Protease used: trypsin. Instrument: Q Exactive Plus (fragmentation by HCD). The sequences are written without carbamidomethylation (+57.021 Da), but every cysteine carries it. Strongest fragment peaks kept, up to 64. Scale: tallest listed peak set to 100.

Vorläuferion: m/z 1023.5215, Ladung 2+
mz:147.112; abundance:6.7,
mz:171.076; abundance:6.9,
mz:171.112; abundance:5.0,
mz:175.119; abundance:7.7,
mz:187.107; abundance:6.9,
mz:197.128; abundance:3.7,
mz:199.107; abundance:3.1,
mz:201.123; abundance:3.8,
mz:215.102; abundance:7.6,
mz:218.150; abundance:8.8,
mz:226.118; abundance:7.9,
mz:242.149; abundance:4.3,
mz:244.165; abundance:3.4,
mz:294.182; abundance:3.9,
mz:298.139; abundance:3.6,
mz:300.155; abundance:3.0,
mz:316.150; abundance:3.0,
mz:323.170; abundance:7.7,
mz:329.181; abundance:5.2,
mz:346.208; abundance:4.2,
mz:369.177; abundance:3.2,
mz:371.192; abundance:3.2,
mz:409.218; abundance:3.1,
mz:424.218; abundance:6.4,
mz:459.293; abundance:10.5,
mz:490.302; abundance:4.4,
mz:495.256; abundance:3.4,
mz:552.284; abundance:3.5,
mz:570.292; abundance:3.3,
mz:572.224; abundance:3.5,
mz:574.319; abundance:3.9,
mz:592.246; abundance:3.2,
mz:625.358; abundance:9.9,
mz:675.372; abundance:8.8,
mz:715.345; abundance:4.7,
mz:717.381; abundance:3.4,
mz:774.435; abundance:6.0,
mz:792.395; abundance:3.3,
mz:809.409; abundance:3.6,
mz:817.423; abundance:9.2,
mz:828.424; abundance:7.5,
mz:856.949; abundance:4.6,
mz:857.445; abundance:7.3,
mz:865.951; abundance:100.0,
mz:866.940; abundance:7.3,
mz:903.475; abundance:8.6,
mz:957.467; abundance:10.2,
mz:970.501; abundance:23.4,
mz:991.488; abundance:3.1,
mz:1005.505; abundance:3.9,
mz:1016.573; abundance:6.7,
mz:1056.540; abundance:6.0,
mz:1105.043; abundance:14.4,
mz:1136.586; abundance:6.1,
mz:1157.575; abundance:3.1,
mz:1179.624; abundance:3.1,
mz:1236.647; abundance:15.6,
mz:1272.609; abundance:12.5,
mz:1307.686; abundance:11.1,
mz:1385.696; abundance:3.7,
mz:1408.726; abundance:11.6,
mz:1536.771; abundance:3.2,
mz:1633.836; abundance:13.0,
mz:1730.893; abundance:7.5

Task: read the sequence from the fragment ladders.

The precursor, m/z 1023.5215 with charge state 2+, has neutral mass 2045.028 Da.

y-ion series, C-terminus onward, starting at 19.018 (water plus a proton):
y1 147.112: +128.094 = K
y2 218.150: +71.038 = A
y3 346.208: +128.058 = Q
y4 459.293: +113.085 = L/I
y5 574.319: +115.026 = D
y6 675.372: +101.053 = T
y7 774.435: +99.063 = V
y8 903.475: +129.040 = E
y10 1179.624: +276.149 = possibly L/I + Y (order not shown)
y11 1236.647: +57.023 = G
y12 1307.686: +71.039 = A
y13 1408.726: +101.040 = T
y15 1633.836: +225.110 = possibly P + Q (order not shown)
y16 1730.893: +97.057 = P
The last y ion falls 315.14 short of MH+, which corresponds to a stretch that the mass alone does not identify

b series read N-terminus first; origin at a proton (1.007):
b2 215.102: +214.095 = possibly D + V (order not shown)
b3 316.150: +101.048 = T
b? 1272.609: +956.459 = a stretch that the mass alone does not identify

Putting the steps together: [214.095]TP[225.110]TAG[276.149]EVTDLQAK. This is not a full sequence. I and L are not distinguished.

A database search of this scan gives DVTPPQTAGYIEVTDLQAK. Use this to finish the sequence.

The gap of 214.095 is DV, calculated 214.095.
The gap of 225.110 is PQ, calculated 225.111.
The gap of 276.149 is YI, calculated 276.147.
Whole peptide: calculated 2045.032 Da, measured 2045.028.

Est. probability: 0.99
Annotation:
y1	147.11
internal TP-28	171.11
a2	187.11
internal TP	199.11
y2-17	201.12
b2	215.10
y2	218.15
internal PQ	226.12
internal LQ	242.15
b3-18	298.14
b3	316.15
internal PPQ	323.17
y3-17	329.18
y3	346.21
internal TPPQ	424.22
y4	459.29
internal PPQTA	495.26
y5	574.32
y6	675.37
y7	774.44
b8-18	792.40
y15^2	817.42
y16-18^2	856.95
y16-17^2	857.45
y16^2	865.95
y8	903.48
y10	1179.62
y11	1236.65
b12	1272.61
y12	1307.69
y13	1408.73
y15	1633.84
y16	1730.89